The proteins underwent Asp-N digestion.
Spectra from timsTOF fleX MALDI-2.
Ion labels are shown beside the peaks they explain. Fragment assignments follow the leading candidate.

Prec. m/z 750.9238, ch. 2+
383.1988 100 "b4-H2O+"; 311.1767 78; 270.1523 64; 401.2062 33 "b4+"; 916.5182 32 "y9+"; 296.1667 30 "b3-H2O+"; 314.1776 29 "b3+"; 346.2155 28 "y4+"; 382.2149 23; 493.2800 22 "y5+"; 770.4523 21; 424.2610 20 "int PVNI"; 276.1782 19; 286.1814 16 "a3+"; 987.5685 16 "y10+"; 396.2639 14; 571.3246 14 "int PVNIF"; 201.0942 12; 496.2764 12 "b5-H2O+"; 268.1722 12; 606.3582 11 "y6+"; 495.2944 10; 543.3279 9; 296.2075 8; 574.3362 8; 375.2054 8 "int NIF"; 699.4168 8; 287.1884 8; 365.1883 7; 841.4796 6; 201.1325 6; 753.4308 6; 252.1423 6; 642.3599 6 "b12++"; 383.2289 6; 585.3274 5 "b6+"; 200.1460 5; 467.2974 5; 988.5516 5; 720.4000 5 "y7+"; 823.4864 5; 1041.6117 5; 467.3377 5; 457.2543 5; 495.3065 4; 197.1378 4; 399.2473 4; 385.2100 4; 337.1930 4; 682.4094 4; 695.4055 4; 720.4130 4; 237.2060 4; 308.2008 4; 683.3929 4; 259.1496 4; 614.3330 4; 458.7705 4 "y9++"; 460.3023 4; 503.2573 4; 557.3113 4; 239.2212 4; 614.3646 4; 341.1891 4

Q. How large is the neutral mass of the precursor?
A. Neutral mass = 2 × (m/z − 1.00728) = 1499.833 Da.

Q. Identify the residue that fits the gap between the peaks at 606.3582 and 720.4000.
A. With a residue mass of 114.0429, asparagine (N) matches the gap of 114.0418.

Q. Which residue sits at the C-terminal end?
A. That is alanine (A).

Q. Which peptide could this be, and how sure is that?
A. [Acetyl]-ASLSLAPVNIFKAGA
Match probability: 99%
Alternative assignments: none in contention

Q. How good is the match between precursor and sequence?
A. We calculate m/z 750.9247, so the error is -1.2 ppm.

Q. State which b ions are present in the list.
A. b3, b4, b6 and b12.